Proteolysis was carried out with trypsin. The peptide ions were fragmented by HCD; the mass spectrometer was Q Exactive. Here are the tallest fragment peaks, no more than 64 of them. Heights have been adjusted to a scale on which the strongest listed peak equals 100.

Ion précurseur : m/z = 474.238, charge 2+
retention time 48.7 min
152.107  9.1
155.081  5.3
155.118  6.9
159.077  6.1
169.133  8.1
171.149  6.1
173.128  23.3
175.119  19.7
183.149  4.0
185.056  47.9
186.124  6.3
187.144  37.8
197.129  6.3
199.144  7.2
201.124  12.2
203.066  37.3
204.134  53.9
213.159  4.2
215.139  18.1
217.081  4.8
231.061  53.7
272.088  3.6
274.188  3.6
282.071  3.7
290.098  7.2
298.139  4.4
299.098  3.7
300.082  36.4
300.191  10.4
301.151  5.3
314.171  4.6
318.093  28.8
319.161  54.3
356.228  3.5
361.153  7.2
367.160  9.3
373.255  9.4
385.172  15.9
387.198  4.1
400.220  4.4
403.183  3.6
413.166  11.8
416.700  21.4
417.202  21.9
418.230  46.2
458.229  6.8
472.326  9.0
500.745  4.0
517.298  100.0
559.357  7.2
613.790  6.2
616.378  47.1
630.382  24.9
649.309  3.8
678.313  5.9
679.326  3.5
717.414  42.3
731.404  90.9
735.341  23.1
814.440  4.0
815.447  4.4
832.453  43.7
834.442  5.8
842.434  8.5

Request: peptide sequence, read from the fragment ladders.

The uncharged mass of the precursor at m/z 474.238 (2+) is 946.461 Da.

y ladder as read from the C-terminus, with water plus a proton (19.018) as the base:
y2 204.134: +185.116 = perhaps G + K (order unknown)
y3 319.161: +115.027 = D
y4 418.230: +99.069 = V
y5 517.298: +99.068 = V
y6 630.382: +113.084 = L/I
y7 717.414: +87.032 = S
The gap from the last y ion to the whole peptide (MH+) is 230.05, which corresponds to tentatively D + D

We read the b series from the N-terminus, starting from a proton (1.007):
b2 231.061: +230.054 = tentatively D + D
b3 318.093: +87.032 = S

The steps fix [gap 230.054]SLVVD[gap 185.116], where a mass stands for residues that they leave open. Mass does not tell L from I, so L stands for either.

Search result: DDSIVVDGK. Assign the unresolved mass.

DD accounts for the 230.054 gap (calc. 230.054).
GK accounts for the 185.116 gap (calc. 185.116).
Calculated mass 946.461 Da; observed 946.461 Da.

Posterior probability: 99%
Annotation:
y2 +GK: 204.134
y3 +D: 319.161
y4 +V: 418.230
y5 +V: 517.298
y6 +I: 630.382
y7 +S: 717.414
b2 +DD: 231.061
b3 +S: 318.093
y2-H2O: 186.124
y3-H2O: 301.151
y4-H2O: 400.220
b3-H2O: 300.082
b4-H2O: 413.166
a2: 203.066
a3: 290.098
int(VV-CO): 171.149
int(SI-CO): 173.128
int(VV): 199.144
int(SI): 201.124
int(IV): 213.159
int(SIV): 300.191
int(VVD): 314.171